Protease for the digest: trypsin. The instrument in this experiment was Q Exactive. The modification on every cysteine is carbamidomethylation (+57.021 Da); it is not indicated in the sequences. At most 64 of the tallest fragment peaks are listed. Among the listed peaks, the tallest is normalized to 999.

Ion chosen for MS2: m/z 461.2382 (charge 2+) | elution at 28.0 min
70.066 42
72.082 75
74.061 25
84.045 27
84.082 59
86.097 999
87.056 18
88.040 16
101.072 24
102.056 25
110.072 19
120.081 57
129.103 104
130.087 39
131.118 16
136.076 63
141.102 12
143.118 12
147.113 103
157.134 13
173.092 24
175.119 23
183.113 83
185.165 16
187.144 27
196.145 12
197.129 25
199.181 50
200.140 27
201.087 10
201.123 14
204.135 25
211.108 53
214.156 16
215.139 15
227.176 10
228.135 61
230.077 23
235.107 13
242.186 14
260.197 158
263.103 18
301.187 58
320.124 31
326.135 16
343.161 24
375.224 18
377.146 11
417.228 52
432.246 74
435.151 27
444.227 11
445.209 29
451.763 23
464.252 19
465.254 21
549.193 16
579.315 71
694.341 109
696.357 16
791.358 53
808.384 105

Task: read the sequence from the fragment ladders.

Precursor neutral mass is 920.462 Da (m/z 461.2382, charge state 2+).

y ions: C-terminus first, starting mass water plus a proton (19.018):
y1 147.113: +128.095 = K
y2 260.197: +113.084 = L/I
y3 375.224: +115.027 = D
y4 432.246: +57.022 = G
y5 579.315: +147.069 = F
y6 694.341: +115.026 = D
y7 808.384: +114.043 = N
MH+ - last y ion: 113.09 = L/I

b series read N-terminus first; origin at a proton (1.007):
b2 228.135: +227.128 = a gap that may be A + R, or L/I + N, or Q + V (this step gives no order)
b3 343.161: +115.026 = D

The matched peptide reads LNDFGDLK and has a calculated mass of 920.460 Da. Telling L from I takes more than these masses.

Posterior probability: 99%
Ion assignments: y1 (147.113) | y2 (260.197) | y3 (375.224) | y4 (432.246) | y5 (579.315) | y6 (694.341) | y7 (808.384) | b2 (228.135) | b3 (343.161) | y1-H2O (129.103) | y1-NH3 (130.087) | y2-H2O (242.186) | y7-NH3 (791.358) | b2-NH3 (211.108) | b3-NH3 (326.135) | a2 (200.140) | internal ND (230.077) | internal DF-CO (235.107) | internal DF (263.103) | internal DFG (320.124) | internal NDF (377.146) | internal DFGD (435.151) | immonium K-NH3 (84.082) | immonium L/I (86.097) | immonium N (87.056) | immonium D (88.040) | immonium F (120.081)